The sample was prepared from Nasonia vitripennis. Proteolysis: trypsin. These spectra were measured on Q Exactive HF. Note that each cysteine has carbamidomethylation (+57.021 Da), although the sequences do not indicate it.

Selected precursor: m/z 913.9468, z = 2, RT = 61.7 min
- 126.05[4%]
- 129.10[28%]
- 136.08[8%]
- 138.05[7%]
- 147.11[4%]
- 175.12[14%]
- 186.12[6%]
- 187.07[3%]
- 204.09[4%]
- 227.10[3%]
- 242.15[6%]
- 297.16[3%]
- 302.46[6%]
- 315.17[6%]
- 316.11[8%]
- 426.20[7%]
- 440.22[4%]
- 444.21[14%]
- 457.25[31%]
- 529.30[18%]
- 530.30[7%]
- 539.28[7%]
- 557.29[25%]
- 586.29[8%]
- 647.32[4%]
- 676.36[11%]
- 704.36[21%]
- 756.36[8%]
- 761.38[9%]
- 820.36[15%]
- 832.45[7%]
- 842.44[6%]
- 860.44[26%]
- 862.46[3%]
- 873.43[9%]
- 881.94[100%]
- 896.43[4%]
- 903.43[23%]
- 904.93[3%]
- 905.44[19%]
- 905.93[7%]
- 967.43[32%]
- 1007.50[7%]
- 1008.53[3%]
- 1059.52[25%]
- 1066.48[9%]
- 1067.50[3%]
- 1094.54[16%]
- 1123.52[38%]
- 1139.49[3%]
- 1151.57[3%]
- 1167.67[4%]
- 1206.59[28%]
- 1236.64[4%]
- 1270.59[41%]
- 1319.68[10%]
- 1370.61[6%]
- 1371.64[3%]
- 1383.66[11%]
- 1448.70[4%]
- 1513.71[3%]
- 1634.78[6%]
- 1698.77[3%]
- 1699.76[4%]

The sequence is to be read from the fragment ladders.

The 2+ precursor at m/z 913.9468 corresponds to a neutral mass of 1825.879 Da.

y ions: C-terminus first, starting mass water plus a proton (19.018):
y1 175.12: +156.10 = R
y 457.25: +282.13 = an unassigned stretch
y 586.29: +129.04 = E
y 820.36: +234.07 = tentatively M(+15.99) + S, order unknown
y 967.43: +147.07 = F
y 1066.48: +99.05 = V
y 1123.52: +57.04 = G
y 1270.59: +147.07 = F
y 1383.66: +113.07 = L/I
y 1698.77: +315.11 = tentatively E + W, order unknown
What remains between the final y ion and the whole peptide (MH+)? 128.12 = K

From a start of one proton (1.007), the b ions read from the N-terminal end:
b2 186.12: +185.11 = tentatively G + K, order unknown
b3 315.17: +129.05 = E
b4 444.21: +129.04 = E
b5 557.29: +113.08 = L/I
b6 704.36: +147.07 = F
b7 761.38: +57.02 = G
b8 860.44: +99.06 = V
b10 1094.54: +234.10 = tentatively A + Y, or F + S, or H + P, order unknown
b12 1370.61: +276.07 = tentatively E + M(+15.99), order unknown

Given the precursor mass, the b ion at 186.12 and the y ion at 1698.77 break bonds that are 57.00 apart: G
Given the precursor mass, the b ion at 1094.54 and the y ion at 820.36 break bonds that are 87.01 apart: S
Given the precursor mass, the b ion at 1094.54 and the y ion at 586.29 break bonds that are 147.06 apart: M(+15.99)

Partial sequence: KGEELFGVFSM[+15.9949]E<gap 282.13>R. L = Leu or Ile.

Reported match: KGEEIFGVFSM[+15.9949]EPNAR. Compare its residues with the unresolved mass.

PNA weighs 282.133, for the gap of 282.13.
Whole peptide: calculated 1825.867 Da, measured 1825.879.

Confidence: 0.90
Fragment assignments: {"y1": 175.12, "y4": 457.25, "y5": 586.29, "y7": 820.36, "y8": 967.43, "y9": 1066.48, "y10": 1123.52, "y11": 1270.59, "y12": 1383.66, "y15": 1698.77, "b2": 186.12, "b3": 315.17, "b4": 444.21, "b5": 557.29, "b6": 704.36, "b7": 761.38, "b8": 860.44, "b10": 1094.54, "b12": 1370.61, "y4-NH3": 440.22, "y7-CH4SO": 756.36, "y8-CH4SO": 903.43, "y10-CH4SO": 1059.52, "y11-CH4SO": 1206.59, "y12-CH4SO": 1319.68, "y15-CH4SO": 1634.78, "b3-H2O": 297.16, "b4-H2O": 426.20, "b5-H2O": 539.28, "b8-H2O": 842.44, "a5": 529.30, "a6": 676.36, "precursor-CH4SO²⁺": 881.94, "precursor-H2O²⁺": 904.93, "precursor-NH3²⁺": 905.44, "int. GE": 187.07, "int. EP": 227.10, "int. GEE": 316.11}